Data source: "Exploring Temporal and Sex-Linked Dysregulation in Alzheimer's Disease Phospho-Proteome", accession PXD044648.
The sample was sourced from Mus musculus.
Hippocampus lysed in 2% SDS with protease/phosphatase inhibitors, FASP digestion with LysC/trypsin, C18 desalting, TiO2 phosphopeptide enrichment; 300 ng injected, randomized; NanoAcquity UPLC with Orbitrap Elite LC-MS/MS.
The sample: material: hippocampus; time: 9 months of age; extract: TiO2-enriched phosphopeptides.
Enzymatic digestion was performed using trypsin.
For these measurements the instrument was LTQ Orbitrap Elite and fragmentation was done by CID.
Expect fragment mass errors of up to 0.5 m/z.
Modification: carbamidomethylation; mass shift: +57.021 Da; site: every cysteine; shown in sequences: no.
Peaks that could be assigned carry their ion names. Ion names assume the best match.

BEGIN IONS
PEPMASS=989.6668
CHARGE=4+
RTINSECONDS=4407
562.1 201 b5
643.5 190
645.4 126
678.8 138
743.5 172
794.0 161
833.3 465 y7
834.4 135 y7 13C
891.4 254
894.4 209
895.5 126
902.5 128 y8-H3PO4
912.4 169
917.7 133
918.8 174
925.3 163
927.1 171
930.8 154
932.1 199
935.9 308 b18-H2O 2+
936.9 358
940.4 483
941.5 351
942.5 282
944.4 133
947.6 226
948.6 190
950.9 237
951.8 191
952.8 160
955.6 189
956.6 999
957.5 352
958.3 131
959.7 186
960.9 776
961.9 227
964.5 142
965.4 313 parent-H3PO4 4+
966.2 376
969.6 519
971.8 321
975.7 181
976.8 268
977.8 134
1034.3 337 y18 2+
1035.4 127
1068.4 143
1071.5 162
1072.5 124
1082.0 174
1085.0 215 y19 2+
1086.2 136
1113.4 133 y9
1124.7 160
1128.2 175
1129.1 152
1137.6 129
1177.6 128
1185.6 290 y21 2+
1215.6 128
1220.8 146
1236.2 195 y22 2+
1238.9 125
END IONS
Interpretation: APS[Phospho]PEPPTEEVAAETNSTPDDLEAQDALS[Phospho]PETTEEK
Estimated probability: 75%
Next best: APSPEPPT[Phospho]EEVAAETNSTPDDLEAQDALS[Phospho]PETTEEK (confidence 5%)
These differ only in where the modification sits.
Observed mass: 3954.638 Da